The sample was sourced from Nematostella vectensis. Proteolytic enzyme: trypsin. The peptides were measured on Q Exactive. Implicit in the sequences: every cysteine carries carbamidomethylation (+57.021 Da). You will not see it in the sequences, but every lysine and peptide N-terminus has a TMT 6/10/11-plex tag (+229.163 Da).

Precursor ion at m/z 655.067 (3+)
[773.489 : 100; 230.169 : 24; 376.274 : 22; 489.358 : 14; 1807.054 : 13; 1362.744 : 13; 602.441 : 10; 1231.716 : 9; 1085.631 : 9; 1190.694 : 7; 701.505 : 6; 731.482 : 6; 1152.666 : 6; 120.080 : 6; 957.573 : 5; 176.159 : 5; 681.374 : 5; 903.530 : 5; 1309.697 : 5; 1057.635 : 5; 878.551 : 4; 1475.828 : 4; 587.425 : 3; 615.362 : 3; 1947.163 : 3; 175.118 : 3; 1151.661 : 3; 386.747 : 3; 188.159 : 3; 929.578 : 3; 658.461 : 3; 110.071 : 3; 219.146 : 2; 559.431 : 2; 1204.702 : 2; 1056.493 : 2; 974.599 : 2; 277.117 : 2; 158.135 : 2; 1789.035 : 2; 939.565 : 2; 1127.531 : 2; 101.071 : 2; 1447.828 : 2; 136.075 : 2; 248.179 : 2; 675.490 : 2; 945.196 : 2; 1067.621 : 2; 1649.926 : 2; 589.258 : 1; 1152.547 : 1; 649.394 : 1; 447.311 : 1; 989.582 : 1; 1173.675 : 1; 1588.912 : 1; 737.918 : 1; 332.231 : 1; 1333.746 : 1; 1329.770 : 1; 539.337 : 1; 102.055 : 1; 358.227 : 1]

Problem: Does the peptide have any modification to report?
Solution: No modification to report.

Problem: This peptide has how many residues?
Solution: The peptide is 11 residues long.

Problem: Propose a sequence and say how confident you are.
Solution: KADPSQFELLK (prob. 99%)

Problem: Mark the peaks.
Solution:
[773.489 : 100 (b3); 230.169 : 24 (cleaved tag); 376.274 : 22 (y1); 489.358 : 14 (y2); 1807.054 : 13 (unknown); 1362.744 : 13 (unknown); 602.441 : 10 (y3); 1231.716 : 9 (unknown); 1085.631 : 9 (b6); 1190.694 : 7 (y8); 701.505 : 6 (unknown); 731.482 : 6 (y4); 1152.666 : 6 (unknown); 120.080 : 6 (immonium F); 957.573 : 5 (b5); 176.159 : 5 (unknown); 681.374 : 5 (b8(2+)); 903.530 : 5 (unknown); 1309.697 : 5 (unknown); 1057.635 : 5 (a6); 878.551 : 4 (y5); 1475.828 : 4 (unknown); 587.425 : 3 (b1); 615.362 : 3 (unknown); 1947.163 : 3 (unknown); 175.118 : 3 (unknown); 1151.661 : 3 (unknown); 386.747 : 3 (unknown); 188.159 : 3 (unknown); 929.578 : 3 (a5); 658.461 : 3 (b2); 110.071 : 3 (unknown); 219.146 : 2 (unknown); 559.431 : 2 (a1); 1204.702 : 2 (unknown); 1056.493 : 2 (unknown); 974.599 : 2 (unknown); 277.117 : 2 (FE internal); 158.135 : 2 (unknown); 1789.035 : 2 (unknown); 939.565 : 2 (b5-H2O); 1127.531 : 2 (unknown); 101.071 : 2 (immonium Q); 1447.828 : 2 (unknown); 136.075 : 2 (unknown); 248.179 : 2 (unknown); 675.490 : 2 (unknown); 945.196 : 2 (unknown); 1067.621 : 2 (b6-H2O); 1649.926 : 2 (unknown); 589.258 : 1 (PSQFE internal); 1152.547 : 1 (unknown); 649.394 : 1 (p-NH3(3+)); 447.311 : 1 (unknown); 989.582 : 1 (y6-NH3); 1173.675 : 1 (y8-NH3); 1588.912 : 1 (unknown); 737.918 : 1 (b9(2+)); 332.231 : 1 (unknown); 1333.746 : 1 (unknown); 1329.770 : 1 (unknown); 539.337 : 1 (unknown); 102.055 : 1 (immonium E); 358.227 : 1 (unknown)]

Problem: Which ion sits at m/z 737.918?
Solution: The peak at m/z 737.918 belongs to b9(2+), i.e. the first 9 residues (KADPSQFEL), charge 2+.

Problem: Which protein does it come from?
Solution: non-specific serine/threonine protein kinase (NEMVEDRAFT_v1g135493, A7SWM6), residues 3 to 13.

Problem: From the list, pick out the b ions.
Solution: b1, b2, b3, b5, b6, b8 and b9.

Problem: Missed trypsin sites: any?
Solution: 1, on the C-terminal side of K1.